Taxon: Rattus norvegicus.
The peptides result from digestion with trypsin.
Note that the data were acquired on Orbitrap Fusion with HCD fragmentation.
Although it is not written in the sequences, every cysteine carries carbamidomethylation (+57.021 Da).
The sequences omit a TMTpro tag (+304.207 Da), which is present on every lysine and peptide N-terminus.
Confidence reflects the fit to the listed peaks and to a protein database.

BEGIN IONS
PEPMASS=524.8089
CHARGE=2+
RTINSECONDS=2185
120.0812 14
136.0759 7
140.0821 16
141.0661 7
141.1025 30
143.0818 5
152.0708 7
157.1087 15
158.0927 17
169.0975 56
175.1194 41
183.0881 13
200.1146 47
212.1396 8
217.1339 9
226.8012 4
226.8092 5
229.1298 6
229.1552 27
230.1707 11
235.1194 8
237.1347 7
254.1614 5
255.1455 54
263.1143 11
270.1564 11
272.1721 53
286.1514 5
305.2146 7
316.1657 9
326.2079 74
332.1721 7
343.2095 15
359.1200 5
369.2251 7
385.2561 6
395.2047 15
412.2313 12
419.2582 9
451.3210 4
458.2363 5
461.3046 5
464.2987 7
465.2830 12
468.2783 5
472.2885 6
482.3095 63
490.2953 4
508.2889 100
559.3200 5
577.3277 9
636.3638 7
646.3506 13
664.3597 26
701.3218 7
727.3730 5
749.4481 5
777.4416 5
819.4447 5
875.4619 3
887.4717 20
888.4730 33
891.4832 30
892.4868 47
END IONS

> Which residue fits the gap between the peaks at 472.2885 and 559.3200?
The distance between the peaks is 87.0315, which fits the residue mass of serine (S), 87.0320.

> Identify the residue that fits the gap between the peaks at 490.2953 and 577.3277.
The interval measures 87.0324 and matches serine (S), residue mass 87.0320.

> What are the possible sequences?
NASSIPR [near certain]

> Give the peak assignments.
255.1455 -> y(2)-NH3, 272.1721 -> y(2), 175.1194 -> y(1), 664.3597 -> b(4), 158.0927 -> y(1)-NH3, 157.1087 -> y(1)-H2O, 646.3506 -> b(4)-H2O, 577.3277 -> b(3), 419.2582 -> b(1), 305.2146 -> tag ion, 636.3638 -> a(4), 472.2885 -> y(4), 385.2561 -> y(3), 749.4481 -> a(5), 559.3200 -> y(5), 777.4416 -> b(5), 254.1614 -> y(2)-H2O, 490.2953 -> b(2)

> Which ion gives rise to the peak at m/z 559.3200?
The m/z 559.3200 peak is y(5), meaning the last 5 residues (SSIPR), charge 1+.

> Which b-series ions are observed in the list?
b1, b2, b3, b4 and b5.